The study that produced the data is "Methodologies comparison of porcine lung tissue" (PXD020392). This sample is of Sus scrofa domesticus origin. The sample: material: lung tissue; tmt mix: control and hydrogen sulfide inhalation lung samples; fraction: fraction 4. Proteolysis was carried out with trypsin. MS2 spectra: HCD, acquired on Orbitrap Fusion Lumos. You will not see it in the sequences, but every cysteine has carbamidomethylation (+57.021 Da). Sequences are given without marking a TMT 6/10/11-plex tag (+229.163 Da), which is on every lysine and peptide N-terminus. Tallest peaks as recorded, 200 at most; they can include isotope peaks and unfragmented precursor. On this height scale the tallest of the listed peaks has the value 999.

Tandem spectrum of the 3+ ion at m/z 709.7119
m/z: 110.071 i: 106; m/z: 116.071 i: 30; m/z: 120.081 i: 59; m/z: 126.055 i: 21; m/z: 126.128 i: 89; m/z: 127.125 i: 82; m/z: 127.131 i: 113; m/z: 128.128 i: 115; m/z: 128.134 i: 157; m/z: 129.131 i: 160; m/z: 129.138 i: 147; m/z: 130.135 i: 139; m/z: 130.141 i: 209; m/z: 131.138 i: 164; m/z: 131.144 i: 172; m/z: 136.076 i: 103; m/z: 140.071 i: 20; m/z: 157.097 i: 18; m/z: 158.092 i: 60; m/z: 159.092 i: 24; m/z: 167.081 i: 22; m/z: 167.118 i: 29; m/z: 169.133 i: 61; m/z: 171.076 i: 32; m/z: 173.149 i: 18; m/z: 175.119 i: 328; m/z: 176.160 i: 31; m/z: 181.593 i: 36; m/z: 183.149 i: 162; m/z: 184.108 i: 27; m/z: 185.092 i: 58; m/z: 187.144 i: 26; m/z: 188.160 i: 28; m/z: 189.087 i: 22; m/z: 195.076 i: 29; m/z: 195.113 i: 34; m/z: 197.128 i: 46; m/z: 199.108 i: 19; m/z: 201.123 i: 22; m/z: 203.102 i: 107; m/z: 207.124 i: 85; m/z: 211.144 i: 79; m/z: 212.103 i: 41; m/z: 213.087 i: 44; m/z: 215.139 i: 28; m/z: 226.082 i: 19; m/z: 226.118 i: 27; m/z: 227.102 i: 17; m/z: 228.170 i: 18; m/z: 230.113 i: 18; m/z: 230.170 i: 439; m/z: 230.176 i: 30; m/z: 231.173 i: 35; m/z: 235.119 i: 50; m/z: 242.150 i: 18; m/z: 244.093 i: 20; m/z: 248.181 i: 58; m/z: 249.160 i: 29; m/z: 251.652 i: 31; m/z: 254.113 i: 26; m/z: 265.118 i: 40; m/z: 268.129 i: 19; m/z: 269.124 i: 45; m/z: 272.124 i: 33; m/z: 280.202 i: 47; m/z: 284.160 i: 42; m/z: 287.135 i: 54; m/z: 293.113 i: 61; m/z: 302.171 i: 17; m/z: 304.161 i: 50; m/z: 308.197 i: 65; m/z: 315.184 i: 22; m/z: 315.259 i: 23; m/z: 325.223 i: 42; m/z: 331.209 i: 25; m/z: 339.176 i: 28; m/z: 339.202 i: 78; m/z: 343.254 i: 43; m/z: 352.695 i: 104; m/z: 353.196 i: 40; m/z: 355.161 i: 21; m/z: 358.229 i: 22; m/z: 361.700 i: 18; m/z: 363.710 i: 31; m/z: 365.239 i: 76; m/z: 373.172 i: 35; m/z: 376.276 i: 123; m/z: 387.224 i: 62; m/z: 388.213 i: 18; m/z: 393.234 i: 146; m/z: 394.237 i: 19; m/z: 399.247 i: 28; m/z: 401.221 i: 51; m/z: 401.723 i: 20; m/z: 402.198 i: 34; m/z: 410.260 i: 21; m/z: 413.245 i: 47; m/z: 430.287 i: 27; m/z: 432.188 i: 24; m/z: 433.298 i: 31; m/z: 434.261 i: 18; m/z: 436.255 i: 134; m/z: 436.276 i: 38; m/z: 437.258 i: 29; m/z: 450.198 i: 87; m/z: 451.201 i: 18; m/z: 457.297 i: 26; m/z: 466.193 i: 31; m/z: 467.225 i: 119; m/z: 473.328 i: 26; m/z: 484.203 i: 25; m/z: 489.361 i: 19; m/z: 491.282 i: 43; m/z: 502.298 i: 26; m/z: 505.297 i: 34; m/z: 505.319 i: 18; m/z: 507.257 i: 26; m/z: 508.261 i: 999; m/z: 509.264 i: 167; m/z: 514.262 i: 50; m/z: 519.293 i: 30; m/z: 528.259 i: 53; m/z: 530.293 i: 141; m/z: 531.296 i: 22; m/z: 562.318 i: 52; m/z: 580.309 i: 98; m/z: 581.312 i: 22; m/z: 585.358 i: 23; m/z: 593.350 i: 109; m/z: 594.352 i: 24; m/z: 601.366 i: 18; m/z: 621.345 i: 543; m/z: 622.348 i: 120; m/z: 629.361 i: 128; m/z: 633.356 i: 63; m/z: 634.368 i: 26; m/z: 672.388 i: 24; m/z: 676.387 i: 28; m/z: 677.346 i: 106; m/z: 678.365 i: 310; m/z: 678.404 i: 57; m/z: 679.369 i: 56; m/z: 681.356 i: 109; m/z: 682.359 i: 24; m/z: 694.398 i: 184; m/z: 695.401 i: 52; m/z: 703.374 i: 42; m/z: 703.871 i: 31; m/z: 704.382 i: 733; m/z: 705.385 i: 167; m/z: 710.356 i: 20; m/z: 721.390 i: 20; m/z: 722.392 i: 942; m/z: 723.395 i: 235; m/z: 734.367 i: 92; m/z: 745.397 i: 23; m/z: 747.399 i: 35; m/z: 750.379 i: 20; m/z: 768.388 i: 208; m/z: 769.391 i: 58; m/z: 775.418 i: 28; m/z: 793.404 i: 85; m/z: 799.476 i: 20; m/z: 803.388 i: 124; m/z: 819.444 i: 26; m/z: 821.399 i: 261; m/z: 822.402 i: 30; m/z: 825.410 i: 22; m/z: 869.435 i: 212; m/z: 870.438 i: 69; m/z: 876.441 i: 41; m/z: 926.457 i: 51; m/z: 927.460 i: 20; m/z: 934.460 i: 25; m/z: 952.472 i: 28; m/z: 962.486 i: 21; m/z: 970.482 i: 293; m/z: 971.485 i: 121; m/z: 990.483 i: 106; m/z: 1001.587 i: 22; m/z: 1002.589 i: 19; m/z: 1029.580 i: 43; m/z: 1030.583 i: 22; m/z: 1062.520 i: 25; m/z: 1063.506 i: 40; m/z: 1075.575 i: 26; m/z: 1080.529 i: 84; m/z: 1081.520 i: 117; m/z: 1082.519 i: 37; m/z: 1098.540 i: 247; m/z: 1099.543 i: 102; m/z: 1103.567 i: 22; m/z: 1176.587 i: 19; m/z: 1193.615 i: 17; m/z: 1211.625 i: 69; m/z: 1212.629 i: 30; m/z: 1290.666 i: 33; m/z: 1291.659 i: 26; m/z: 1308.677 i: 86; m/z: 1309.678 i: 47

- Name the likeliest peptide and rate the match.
  YDLTPPIQTTSTLYER (99%)

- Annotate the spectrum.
  508.261 [b2], 722.392 [b4], 704.382 [b4-18], 621.345 [b3], 230.170 [whole tag], 175.119 [y1], 970.482 [y8], 1098.540 [y9], 723.395 [b4+i], 869.435 [y7], 130.141 [reporter], 768.388 [y6], 694.398 [a4], 131.144 [reporter], 509.264 [b2+i], 705.385 [b4-18+i], 131.138 [reporter], 183.149 [internal PI-28], 129.131 [reporter], 128.134 [reporter], 129.138 [reporter], 393.234 [b1], 130.135 [reporter], 436.255 [internal PPIQ], 971.485 [y8+i], 622.348 [b3+i], 467.225 [y3], 1081.520 [y9-17], 128.128 [reporter], 127.131 [reporter], 593.350 [a3], 681.356 [y5], 203.102 [internal TT], 136.076 [imm. Y], 1099.543 [y9+i], 580.309 [y4], 126.128 [reporter], 450.198 [y3-17], 1308.677 [y11], 1080.529 [y9-18], 127.125 [reporter], 211.144 [internal PI], 339.202 [internal PIQ], 365.239 [a1], 1211.625 [y10], 870.438 [y7+i], 308.197 [internal PPI], 293.113 [internal YE], 158.092 [y1-17], 769.391 [y6+i], 185.092 [internal TT-18], 287.135 [y2-17], 695.401 [a4+i], 304.161 [y2], 1309.678 [y11+i], 197.128 [internal LT-18], 1029.580 [b7], 703.374 [y12^2], 284.160 [internal STL-18], 212.103 [internal QT-18], 265.118 [internal YE-28], 1082.519 [y9-17+i], 231.173 [whole tag+i], 195.113 [internal PP], 1290.666 [y11-18], 171.076 [internal TS-18], 703.871 [y12^2+i], 1212.629 [y10+i], 437.258 [internal PPIQ+i], 167.118 [internal PP-28], 952.472 [y8-18], 215.139 [internal LT], 819.444 [b5], 1291.659 [y11-18+i], 187.144 [internal LT-28], 594.352 [a3+i], 682.359 [y5+i], 1001.587 [a7], 581.312 [y4+i], 1030.583 [b7+i], 189.087 [internal TS], 750.379 [y6-18], 199.108 [internal TP], 394.237 [b1+i], 1002.589 [a7+i], 451.201 [y3-17+i], 230.113 [internal QT], 242.150 [internal IQ], 1193.615 [y10-18], 302.171 [internal STL]

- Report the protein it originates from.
  Transmembrane protein 214 (TMEM214, A0A8D1D404), residues 45 to 60; it is shared, with other genes numbering 1.